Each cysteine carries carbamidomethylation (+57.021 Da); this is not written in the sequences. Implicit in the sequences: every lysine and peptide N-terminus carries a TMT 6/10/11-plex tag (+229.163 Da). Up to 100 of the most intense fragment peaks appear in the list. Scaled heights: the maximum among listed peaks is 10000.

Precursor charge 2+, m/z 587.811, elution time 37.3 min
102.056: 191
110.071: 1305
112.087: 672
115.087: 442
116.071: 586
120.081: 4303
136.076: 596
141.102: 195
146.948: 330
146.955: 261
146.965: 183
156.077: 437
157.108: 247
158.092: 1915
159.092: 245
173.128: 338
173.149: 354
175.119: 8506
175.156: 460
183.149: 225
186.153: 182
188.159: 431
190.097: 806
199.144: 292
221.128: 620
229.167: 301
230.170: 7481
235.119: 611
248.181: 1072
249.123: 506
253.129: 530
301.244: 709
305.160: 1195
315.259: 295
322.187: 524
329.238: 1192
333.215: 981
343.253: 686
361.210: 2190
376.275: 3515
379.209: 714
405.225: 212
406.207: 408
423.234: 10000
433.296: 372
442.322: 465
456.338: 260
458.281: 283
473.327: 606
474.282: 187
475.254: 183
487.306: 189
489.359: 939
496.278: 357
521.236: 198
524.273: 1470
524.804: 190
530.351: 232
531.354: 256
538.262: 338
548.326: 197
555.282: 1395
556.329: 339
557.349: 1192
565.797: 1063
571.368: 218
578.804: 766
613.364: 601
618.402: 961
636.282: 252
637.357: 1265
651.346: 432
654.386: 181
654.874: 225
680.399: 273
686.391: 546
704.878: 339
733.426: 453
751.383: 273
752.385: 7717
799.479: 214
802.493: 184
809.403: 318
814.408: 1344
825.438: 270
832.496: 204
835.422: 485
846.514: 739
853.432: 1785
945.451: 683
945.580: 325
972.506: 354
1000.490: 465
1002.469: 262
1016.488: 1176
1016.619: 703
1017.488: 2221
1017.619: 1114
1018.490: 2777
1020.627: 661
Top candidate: MYLDTFR (prob. 99%)
Modified residues: only the fixed ones
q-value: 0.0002
Neutral mass: 1173.607 Da
Fragment matches:
mz,ion
175.119,y_1
322.187,y_2
423.234,y_3
538.262,y_4
651.346,y_5
814.408,y_6
361.210,b_1
524.273,b_2
637.357,b_3
752.385,b_4
853.432,b_5
1000.490,b_6
157.108,y_1-H2O
158.092,y_1-NH3
305.160,y_2-NH3
405.225,y_3-H2O
406.207,y_3-NH3
521.236,y_4-NH3
835.422,b_5-H2O
333.215,a_1
496.278,a_2
825.438,a_5
972.506,a_6
578.804,precursor-H2O^2
221.128,TF-CO internal
249.123,TF internal
112.087,imm. R-NH3
120.081,imm. F
136.076,imm. Y
230.170,tag ion

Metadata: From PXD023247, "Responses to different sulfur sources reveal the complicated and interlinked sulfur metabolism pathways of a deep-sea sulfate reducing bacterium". The sample under study is from Oceanidesulfovibrio marinus. Conditions of this sample: run type: fraction series; strain: CS1; material: cells. Digested with trypsin. Spectra were acquired by HCD fragmentation; the instrument was Q Exactive Plus.